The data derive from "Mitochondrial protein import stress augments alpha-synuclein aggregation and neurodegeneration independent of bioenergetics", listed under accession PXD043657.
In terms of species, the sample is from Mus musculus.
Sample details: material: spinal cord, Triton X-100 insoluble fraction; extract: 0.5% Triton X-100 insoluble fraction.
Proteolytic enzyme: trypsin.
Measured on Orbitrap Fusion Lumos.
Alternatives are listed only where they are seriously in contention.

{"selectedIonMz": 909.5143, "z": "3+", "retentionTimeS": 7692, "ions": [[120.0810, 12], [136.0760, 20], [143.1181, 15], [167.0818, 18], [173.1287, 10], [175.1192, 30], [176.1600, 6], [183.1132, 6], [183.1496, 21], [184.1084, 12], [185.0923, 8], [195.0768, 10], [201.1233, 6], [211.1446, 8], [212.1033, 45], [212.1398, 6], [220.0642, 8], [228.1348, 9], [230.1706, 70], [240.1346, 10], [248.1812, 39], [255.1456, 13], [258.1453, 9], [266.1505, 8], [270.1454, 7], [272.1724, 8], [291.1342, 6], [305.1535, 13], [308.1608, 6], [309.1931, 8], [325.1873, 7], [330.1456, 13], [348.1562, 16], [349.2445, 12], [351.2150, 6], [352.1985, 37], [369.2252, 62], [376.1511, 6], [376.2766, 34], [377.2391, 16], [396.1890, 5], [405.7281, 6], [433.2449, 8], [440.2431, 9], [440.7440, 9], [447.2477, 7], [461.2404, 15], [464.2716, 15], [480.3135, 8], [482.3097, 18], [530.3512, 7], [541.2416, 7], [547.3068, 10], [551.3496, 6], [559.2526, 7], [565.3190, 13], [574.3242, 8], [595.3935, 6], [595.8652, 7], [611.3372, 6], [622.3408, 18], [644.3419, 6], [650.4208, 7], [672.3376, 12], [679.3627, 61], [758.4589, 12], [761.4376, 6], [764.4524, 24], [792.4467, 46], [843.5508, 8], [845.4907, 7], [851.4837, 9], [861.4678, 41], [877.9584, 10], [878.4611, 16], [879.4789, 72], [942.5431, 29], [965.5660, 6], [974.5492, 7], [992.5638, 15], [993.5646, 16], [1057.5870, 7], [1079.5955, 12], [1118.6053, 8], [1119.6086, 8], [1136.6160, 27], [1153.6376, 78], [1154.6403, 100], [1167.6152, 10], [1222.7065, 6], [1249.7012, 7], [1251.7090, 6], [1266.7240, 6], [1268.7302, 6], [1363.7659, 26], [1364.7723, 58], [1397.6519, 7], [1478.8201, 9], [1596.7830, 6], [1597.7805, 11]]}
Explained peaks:
  120.0810 imm(F)
  136.0760 imm(Y)
  167.0818 internal PS-18
  173.1287 internal LS-28
  175.1192 y1
  183.1132 internal LS-18
  183.1496 internal PL-28
  184.1084 internal NP-28
  185.0923 internal PS
  201.1233 internal LS
  211.1446 internal PL
  212.1033 internal NP
  228.1348 internal LN
  230.1706 whole tag
  240.1346 internal GLS-18
  255.1456 y2-17
  258.1453 internal GLS
  272.1724 y2
  325.1873 internal LNP
  330.1456 internal PSY-18
  348.1562 internal PSY
  349.2445 a1
  351.2150 y3-18
  352.1985 y3-17
  369.2252 y3
  377.2391 b1
  396.1890 internal PNPS
  461.2404 internal PSYL
  464.2716 b2
  482.3097 y4
  547.3068 b3-18
  559.2526 internal PNPSY
  565.3190 b3
  574.3242 internal PSYLL
  595.3935 y5
  622.3408 b4
  672.3376 internal PNPSYL
  679.3627 b5
  758.4589 y6
  764.4524 a6
  792.4467 b6
  845.4907 y7
  851.4837 a7
  861.4678 b7-18
  879.4789 b7
  942.5431 y8
  974.5492 b8-18
  992.5638 b8
  993.5646 b8 iso1
  1079.5955 b9
  1118.6053 b10-18
  1119.6086 b10-18 iso1
  1136.6160 b10
  1153.6376 y10
  1154.6403 y10 iso1
  1249.7012 b11
  1266.7240 y11
  1363.7659 p^2+
Peptide: (tmt)-FSTGGLSISGLNPLPNPSYLLPPR (prob. 99%)
Molecular formula: C123[13C]4H201N30[15N]O35; Mass error: +7.5 ppm; Intensity explained: 74%; Bonds covered: 21 of 23; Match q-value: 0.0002; Protein match: Alpha-internexin (Ina, P46660); Location: 407-430; Organism: Mus musculus